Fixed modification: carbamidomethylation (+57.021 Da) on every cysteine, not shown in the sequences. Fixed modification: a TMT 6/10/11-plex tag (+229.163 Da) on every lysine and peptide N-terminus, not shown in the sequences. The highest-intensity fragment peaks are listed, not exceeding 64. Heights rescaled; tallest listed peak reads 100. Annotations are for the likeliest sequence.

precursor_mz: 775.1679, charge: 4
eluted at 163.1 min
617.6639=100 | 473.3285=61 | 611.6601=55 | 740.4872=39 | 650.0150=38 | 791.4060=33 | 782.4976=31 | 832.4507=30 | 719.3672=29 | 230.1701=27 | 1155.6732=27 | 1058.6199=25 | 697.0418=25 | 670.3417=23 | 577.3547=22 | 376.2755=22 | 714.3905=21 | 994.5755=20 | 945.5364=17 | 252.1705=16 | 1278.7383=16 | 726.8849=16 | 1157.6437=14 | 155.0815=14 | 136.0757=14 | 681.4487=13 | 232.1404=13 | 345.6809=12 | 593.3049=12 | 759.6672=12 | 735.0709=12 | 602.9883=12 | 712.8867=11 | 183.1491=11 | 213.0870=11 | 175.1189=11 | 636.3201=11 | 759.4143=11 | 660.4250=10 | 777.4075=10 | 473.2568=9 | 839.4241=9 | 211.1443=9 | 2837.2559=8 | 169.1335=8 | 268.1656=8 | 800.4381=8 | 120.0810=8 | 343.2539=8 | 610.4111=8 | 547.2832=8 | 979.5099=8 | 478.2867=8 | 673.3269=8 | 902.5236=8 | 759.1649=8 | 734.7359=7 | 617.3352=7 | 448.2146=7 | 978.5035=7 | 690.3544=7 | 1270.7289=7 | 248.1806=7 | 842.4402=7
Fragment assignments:
| m/z | ion |
|---|---|
| 175.1189 | y1+ |
| 232.1404 | y2+ |
| 448.2146 | y4+ |
| 547.2832 | y5+ |
| 719.3672 | y7+ |
| 832.4507 | y8+ |
| 945.5364 | y9+ |
| 1058.6199 | y10+ |
| 1155.6732 | y11+ |
| 690.3544 | b4+ |
| 345.6809 | b4++ |
| 593.3049 | b9++ |
| 670.3417 | b11++ |
| 726.8849 | b12++ |
| 791.4060 | b13++ |
| 673.3269 | b4-NH3+ |
| 759.1649 | p-CH4SO++++ |
| 268.1656 | int. PGL |
| 120.0810 | Imm-F |
| 230.1701 | cleaved tag |
| 759.4143 | p-CH4SO++++ isotope |
| 759.6672 | p-CH4SO++++ 2nd isotope |
Top hit: CGSRPPPGFPGLETM[+15.9949]LPLLLTAVSEGR
Confidence in the match: confident
Chemical formula: C134[13C]4H226N35[15N]O40S2
Calculated monoisotopic mass: 3096.6303 Da
Share of listed intensity explained: 32%
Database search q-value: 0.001
Source protein: Multifunctional protein CAD (CAD, P27708)
Species: Homo sapiens
Neutral mass: 3096.642 Da
Order not shown by the fragments: C1-R4, P5-F9, P10-G11, T14-L16, T21-A22, S24-E25

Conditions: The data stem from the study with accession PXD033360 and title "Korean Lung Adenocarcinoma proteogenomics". Sample organism: Homo sapiens. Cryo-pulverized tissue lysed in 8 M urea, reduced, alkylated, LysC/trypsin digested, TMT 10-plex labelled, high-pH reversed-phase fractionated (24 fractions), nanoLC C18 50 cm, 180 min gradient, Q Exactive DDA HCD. Experimental condition: material: lung tissue; clinical group: never-smoker lung adenocarcinoma without EGFR or ALK alteration; extract: tryptic peptides, high-pH reversed-phase fraction, global proteome; fraction: 16. The proteins were cleaved with trypsin. The fragmentation method was HCD, and the measurements were made on Q Exactive.